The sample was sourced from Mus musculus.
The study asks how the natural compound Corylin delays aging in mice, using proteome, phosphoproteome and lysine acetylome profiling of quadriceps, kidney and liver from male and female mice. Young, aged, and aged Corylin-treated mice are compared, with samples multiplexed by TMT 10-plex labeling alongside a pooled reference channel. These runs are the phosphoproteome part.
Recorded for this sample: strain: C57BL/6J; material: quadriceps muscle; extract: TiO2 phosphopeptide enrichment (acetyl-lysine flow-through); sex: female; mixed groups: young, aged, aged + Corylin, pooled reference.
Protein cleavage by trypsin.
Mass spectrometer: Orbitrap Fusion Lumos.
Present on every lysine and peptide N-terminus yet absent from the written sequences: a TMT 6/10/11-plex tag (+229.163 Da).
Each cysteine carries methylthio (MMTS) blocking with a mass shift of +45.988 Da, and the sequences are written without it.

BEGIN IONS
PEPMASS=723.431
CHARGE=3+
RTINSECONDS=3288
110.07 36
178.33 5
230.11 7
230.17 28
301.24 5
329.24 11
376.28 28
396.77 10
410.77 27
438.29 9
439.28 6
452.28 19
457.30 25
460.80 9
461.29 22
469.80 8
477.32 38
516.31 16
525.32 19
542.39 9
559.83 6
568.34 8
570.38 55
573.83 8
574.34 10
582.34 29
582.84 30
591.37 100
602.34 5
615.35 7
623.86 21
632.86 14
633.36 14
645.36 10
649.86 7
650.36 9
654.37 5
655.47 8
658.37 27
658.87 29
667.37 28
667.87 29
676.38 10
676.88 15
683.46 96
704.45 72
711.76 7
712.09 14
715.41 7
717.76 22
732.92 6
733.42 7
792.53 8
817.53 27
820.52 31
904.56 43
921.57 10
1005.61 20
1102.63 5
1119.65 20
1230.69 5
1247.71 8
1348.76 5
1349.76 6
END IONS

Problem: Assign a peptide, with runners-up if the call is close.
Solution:
1. VQLLHTQNTSLINTK (confidence 99%)

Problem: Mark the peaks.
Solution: {"imm H": 110.07, "int(TQ)": 230.11, "whole tag": 230.17, "a1": 301.24, "b1": 329.24, "y1": 376.28, "b5^2": 410.77, "b6-H2O^2": 452.28, "b2": 457.30, "b6^2": 461.29, "y2": 477.32, "b7-H2O^2": 516.31, "b7^2": 525.32, "a3": 542.39, "b3": 570.38, "y3-NH3": 574.34, "b8^2": 582.34, "b8^2 iso1": 582.84, "y3": 591.37, "y9-H2O^2": 615.35, "b9-H2O^2": 623.86, "b9^2": 632.86, "b9^2 iso1": 633.36, "a4": 655.47, "b10-H2O^2": 667.37, "b10-H2O^2 iso1": 667.87, "b10^2": 676.38, "b10^2 iso1": 676.88, "b4": 683.46, "y4": 704.45, "p-NH3^3": 717.76, "b11^2": 732.92, "b11^2 iso1": 733.42, "a5": 792.53, "y5": 817.53, "b5": 820.52, "y6": 904.56, "b6": 921.57, "y7": 1005.61, "y8-NH3": 1102.63, "y8": 1119.65, "y9-NH3": 1230.69, "y9": 1247.71, "y10": 1348.76, "y10 iso1": 1349.76}

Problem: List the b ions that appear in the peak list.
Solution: b1, b2, b3, b4, b5, b6, b7, b8, b9, b10 and b11.

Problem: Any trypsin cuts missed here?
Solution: No site was missed.